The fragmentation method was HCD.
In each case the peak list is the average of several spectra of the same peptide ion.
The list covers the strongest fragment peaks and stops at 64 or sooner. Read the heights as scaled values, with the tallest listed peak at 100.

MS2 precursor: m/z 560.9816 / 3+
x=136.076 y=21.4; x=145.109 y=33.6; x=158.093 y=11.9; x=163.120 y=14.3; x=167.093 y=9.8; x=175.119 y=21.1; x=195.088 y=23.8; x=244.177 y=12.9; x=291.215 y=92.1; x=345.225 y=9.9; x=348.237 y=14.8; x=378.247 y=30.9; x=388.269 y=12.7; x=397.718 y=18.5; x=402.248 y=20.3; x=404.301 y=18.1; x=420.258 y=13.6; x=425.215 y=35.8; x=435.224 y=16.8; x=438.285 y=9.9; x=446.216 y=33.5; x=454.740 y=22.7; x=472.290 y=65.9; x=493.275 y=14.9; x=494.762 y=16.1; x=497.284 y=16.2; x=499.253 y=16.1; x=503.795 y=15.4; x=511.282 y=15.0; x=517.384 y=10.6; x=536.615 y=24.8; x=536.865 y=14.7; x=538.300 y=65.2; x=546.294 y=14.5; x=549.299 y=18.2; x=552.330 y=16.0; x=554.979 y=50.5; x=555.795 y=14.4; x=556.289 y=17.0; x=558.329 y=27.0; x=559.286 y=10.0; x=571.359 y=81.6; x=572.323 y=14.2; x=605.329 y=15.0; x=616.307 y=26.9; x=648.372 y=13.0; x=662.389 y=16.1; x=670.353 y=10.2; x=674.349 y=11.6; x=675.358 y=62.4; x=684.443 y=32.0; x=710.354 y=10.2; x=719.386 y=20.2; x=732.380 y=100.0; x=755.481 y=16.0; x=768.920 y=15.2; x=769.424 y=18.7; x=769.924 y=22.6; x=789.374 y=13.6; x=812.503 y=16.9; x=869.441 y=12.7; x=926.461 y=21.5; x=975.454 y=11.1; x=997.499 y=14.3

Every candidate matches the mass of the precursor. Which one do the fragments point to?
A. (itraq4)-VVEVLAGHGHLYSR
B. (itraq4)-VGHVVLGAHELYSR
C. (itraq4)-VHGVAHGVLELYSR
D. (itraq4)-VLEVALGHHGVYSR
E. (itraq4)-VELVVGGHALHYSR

A, which is (itraq4)-VVEVLAGHGHLYSR. A count of matched b and y ions gives 21 for A, 6 for B, 6 for C, 4 for D and 9 for E.

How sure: high
Annotated peaks: y1 = 175.119 | y3 = 425.215 | y4 = 538.300 | y5 = 675.358 | y6 = 732.380 | y7 = 869.441 | y7^2+ = 435.224 | y8 = 926.461 | y9 = 997.499 | y9^2+ = 499.253 | y10^2+ = 555.795 | y11^2+ = 605.329 | y13^2+ = 719.386 | b1 = 244.177 | b3 = 472.290 | b4 = 571.359 | b5 = 684.443 | b6 = 755.481 | b7 = 812.503 | b9^2+ = 503.795 | b10^2+ = 572.323 | y1-17 = 158.093 | parent-18^3+ = 554.979 | internal GH-28 = 167.093 | internal GH = 195.088 | imm. Y = 136.076 | whole tag = 145.109 | y10^2+ M+1 = 556.289